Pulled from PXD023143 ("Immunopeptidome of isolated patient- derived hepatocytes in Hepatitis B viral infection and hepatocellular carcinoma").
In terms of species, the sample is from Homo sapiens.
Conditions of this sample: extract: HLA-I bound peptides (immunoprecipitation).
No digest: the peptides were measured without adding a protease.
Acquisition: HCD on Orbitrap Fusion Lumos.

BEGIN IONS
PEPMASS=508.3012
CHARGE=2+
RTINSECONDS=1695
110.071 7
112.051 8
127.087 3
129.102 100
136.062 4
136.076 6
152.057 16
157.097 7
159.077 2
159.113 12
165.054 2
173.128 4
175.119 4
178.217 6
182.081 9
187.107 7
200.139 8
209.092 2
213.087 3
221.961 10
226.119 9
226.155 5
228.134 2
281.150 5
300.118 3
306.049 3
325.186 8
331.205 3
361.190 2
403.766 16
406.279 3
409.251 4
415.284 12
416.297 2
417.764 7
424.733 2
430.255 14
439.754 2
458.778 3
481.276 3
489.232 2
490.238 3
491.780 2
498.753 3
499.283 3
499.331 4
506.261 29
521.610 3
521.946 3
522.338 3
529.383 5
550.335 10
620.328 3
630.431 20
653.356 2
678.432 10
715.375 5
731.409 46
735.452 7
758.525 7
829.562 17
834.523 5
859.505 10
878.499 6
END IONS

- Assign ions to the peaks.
  182.081 -> y1 +Y, 281.150 -> y2 +V, 506.261 -> y4 +PQ, 731.409 -> y6 +PK, 859.505 -> y7 +K, 430.255 -> y7^2, 157.097 -> b2 +GV, 735.452 -> b7, 834.523 -> b8 +V, 417.764 -> b8^2, 489.232 -> y4-17, 409.251 -> b8-17^2, 129.102 -> a2, 200.139 -> int. QV-28, 226.119 -> int. PQ, 226.155 -> int. KP, 228.134 -> int. QV, 325.186 -> int. PQV, 550.335 -> int. PKPQV, 136.076 -> Y immonium

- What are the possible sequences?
  GVKPKPQVY
How sure: firm, 98%
Other contenders: none

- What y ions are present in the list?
  y1, y2, y4, y6 and y7.